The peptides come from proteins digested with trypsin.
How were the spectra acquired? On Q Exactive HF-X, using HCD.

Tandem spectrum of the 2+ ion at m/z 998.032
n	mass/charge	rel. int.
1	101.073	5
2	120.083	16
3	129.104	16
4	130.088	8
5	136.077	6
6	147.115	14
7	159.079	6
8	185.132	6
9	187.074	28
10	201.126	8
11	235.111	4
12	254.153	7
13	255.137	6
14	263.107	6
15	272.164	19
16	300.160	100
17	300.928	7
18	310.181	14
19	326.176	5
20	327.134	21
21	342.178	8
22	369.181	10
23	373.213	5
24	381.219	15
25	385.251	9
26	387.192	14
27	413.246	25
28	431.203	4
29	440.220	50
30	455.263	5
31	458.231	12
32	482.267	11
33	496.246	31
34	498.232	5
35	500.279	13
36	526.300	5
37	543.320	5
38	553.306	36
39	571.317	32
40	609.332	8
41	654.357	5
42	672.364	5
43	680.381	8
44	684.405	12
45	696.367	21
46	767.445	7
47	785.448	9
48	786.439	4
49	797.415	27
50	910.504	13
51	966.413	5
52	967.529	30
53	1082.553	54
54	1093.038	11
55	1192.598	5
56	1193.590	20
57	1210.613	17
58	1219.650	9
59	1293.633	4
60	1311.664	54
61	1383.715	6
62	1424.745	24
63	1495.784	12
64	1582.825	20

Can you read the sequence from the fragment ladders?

Given a precursor m/z of 998.032 and a charge of 2+, the neutral mass equals 1994.049 Da.

y series, read from the C-terminus, starting from water plus a proton (19.018):
y1 147.115: +128.097 = K
y2 310.181: +163.066 = Y
y3 381.219: +71.038 = A
y4 496.246: +115.027 = D
y5 609.332: +113.086 = L/I
y6 696.367: +87.035 = S
y7 797.415: +101.048 = T
y8 910.504: +113.089 = L/I
y9 967.529: +57.025 = G
y10 1082.553: +115.024 = tentatively D
y11 1210.613: +128.060 = Q
y12 1311.664: +101.051 = T
y13 1424.745: +113.081 = L/I
y14 1495.784: +71.039 = A
y15 1582.825: +87.041 = S
Mass difference, last y ion to MH+: 412.23 = a gap (residues unknown)

The b series goes from the N-terminus, and its starting value is a proton (1.007):
b? 187.074: +186.067 = perhaps W, or A + D, or E + G (order unknown)
b? 300.160: +113.086 = L/I
b? 413.246: +113.086 = L/I
b? 500.279: +87.033 = S
b? 571.317: +71.038 = A
b? 684.405: +113.088 = L/I
b? 785.448: +101.043 = T

The steps fix [186.067 Da]LLSALTQ[115.024 Da]GLTSLDAYK, where a mass stands for residues that they leave open. Any L could be I.

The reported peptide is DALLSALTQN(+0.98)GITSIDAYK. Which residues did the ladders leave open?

186.067: DA, 186.064 by calculation
115.024: N(+0.98), 115.027 by calculation
The peptide's calculated mass is 1994.021 Da.

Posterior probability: 99%
Peak assignments:
147.115: y1
310.181: y2
381.219: y3
496.246: y4
609.332: y5
696.367: y6
797.415: y7
910.504: y8
967.529: y9
1082.553: y10
1210.613: y11
1311.664: y12
1424.745: y13
1495.784: y14
1582.825: y15
187.074: b2
300.160: b3
413.246: b4
500.279: b5
571.317: b6
684.405: b7
785.448: b8
129.104: y1-H2O
130.088: y1-NH3
1192.598: y11-H2O
1193.590: y11-NH3
482.267: b5-H2O
553.306: b6-H2O
767.445: b8-H2O
159.079: a2
272.164: a3
385.251: a4
543.320: a6
185.132: internal AL
201.126: internal LS
235.111: internal AY
373.213: internal SALT
387.192: internal N(+0.98)GIT
458.231: internal LTQN(+0.98)
101.073: immonium Q
136.077: immonium Y